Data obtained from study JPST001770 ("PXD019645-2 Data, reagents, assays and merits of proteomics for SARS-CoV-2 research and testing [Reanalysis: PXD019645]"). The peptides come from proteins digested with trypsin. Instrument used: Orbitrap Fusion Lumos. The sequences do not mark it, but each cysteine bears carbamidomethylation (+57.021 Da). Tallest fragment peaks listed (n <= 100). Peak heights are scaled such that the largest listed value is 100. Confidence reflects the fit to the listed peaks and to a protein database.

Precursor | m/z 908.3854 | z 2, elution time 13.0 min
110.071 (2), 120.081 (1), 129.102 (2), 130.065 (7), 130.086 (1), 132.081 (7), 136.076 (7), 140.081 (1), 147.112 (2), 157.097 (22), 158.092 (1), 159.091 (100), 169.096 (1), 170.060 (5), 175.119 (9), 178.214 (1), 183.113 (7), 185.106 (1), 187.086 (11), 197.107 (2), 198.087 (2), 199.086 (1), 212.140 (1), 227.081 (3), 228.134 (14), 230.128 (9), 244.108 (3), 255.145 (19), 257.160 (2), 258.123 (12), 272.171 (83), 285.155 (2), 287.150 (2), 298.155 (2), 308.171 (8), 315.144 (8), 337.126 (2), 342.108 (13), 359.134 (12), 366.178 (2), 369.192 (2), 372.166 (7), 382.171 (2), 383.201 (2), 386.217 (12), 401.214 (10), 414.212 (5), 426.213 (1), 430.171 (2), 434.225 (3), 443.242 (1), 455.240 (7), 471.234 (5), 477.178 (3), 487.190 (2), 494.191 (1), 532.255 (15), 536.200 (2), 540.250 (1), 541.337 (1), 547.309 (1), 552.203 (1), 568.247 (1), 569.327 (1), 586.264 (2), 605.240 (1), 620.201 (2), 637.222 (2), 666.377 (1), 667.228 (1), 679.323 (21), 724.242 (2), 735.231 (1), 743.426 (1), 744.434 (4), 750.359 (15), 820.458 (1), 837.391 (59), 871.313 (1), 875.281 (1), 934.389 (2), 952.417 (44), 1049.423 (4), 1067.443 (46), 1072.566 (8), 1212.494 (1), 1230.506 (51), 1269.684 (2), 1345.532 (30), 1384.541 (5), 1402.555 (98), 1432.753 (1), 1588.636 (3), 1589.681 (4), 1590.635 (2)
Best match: VGAWGDYDDSAFMEPR - almost certain
Modified residues: none; Precursor mass error: -0.4 ppm; Explained intensity: 82%; Bonds covered: 14 of 15; Precursor neutral mass: 1814.756 Da; Order taken from the database: V1-G2
Ion assignments:
* 175.119 = y1 +R
* 272.171 = y2 +P
* 401.214 = y3 +E
* 532.255 = y4 +M
* 679.323 = y5 +F
* 750.359 = y6 +A
* 837.391 = y7 +S
* 952.417 = y8 +D
* 1067.443 = y9 +D
* 1230.506 = y10 +Y
* 1345.532 = y11 +D
* 1402.555 = y12 +G
* 1588.636 = y13 +W
* 157.097 = b2 +VG
* 228.134 = b3 +A
* 414.212 = b4 +W
* 471.234 = b5 +G
* 586.264 = b6 +D
* 158.092 = y1-NH3
* 255.145 = y2-NH3
* 383.201 = y3-H2O
* 1212.494 = y10-H2O
* 1384.541 = y12-H2O
* 568.247 = b6-H2O
* 129.102 = a2
* 386.217 = a4
* 443.242 = a5
* 230.128 = internal AW-CO
* 244.108 = internal WG
* 258.123 = internal AW
* 315.144 = internal GAW
* 359.134 = internal WGD
* 372.166 = internal GAWG
* 430.171 = internal AWGD
* 120.081 = immonium F
* 136.076 = immonium Y
* 159.091 = immonium W